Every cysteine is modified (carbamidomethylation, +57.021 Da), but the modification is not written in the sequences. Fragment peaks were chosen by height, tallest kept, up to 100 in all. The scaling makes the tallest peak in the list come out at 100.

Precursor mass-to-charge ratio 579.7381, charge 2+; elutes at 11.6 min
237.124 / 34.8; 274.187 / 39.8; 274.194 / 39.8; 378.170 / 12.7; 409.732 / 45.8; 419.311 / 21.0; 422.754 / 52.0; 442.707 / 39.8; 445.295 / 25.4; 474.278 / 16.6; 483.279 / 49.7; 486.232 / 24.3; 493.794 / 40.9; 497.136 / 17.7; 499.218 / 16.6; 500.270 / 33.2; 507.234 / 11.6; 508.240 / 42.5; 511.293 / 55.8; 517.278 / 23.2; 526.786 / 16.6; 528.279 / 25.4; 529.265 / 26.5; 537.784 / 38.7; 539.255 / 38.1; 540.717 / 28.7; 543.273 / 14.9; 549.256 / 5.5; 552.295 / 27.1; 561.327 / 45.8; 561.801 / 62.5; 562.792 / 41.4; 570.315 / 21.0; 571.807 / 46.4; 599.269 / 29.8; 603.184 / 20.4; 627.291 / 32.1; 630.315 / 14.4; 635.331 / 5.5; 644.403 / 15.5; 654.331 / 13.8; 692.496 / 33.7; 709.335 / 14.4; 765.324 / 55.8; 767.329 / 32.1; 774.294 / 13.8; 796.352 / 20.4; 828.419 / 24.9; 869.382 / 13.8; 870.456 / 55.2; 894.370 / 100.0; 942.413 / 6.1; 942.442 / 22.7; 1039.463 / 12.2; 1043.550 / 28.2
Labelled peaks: 274.19 (y_2 +VR) | 549.26 (y_4 +CD) | 765.32 (y_6 +ES) | 894.37 (y_7 +E) | 237.12 (a_2)
Ranking:
1) TYEESCDVR: fairly confident, 90%
Mods: only the fixed ones; Molecular formula: C46H71N13O20S; Error: -3.7 ppm; Matched intensity: 14%; Backbone bonds with an ion: 4 of 8; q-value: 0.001; Precursor neutral mass: 1157.462 Da; Order not shown by the fragments: T1-Y2, E4-S5, C6-D7, V8-R9

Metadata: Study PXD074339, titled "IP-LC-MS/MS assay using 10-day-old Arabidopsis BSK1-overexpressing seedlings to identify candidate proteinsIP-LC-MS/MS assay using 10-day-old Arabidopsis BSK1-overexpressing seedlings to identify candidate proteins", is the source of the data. The sample comes from Arabidopsis thaliana. Sample conditions: material: seedlings; time: 10 days; extract: anti-GFP immunoprecipitation. Digestion protease: trypsin. Setup: timsTOF Pro, CID.